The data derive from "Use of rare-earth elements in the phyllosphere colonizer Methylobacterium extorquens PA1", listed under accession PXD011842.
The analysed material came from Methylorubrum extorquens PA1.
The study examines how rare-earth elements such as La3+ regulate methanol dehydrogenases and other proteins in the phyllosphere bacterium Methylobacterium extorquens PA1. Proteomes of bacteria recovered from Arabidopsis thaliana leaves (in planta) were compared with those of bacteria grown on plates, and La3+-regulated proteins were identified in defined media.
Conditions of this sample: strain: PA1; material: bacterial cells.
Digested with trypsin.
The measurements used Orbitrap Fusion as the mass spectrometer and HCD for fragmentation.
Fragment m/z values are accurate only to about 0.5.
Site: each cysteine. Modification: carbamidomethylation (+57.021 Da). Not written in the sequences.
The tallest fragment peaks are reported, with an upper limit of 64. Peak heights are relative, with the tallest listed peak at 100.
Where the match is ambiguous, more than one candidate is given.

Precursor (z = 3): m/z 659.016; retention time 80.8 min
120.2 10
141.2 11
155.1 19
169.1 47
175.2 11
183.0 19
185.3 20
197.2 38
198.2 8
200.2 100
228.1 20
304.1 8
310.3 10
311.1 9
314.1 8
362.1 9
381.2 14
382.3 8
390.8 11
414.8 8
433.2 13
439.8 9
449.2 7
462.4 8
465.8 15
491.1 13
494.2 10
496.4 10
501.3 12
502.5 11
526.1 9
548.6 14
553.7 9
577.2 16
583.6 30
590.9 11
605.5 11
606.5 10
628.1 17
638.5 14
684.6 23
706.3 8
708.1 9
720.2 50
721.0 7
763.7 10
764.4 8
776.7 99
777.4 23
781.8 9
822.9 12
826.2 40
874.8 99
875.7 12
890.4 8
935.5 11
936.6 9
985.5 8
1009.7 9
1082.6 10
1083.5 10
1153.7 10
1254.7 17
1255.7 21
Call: NIPVIAITAFAMKGDEER
How sure: 99%
Formula: C87H143N23O27S
Calculated mass: 1974.0244 Da
Intensity explained: 51%
Source protein: Response regulator (BK022_20790, A0A1S1P5L4)
Location: 76-93
Organism: Methylorubrum extorquens
Neutral mass: 1974.026 Da
Residues the ladder does not order: N1-I2, A11-K13, G14-D15
Ions assigned:
120.2  imm. F
175.2  y1
200.2  a2
228.1  b2
304.1  y2
433.2  y3
577.2  y10++
583.6  y16+++
605.5  y5
628.1  y11++
684.6  y12++
720.2  y13++
776.7  y14++
826.2  y15++
874.8  y16++
935.5  y8
1082.6  y9
1153.7  y10
1254.7  y11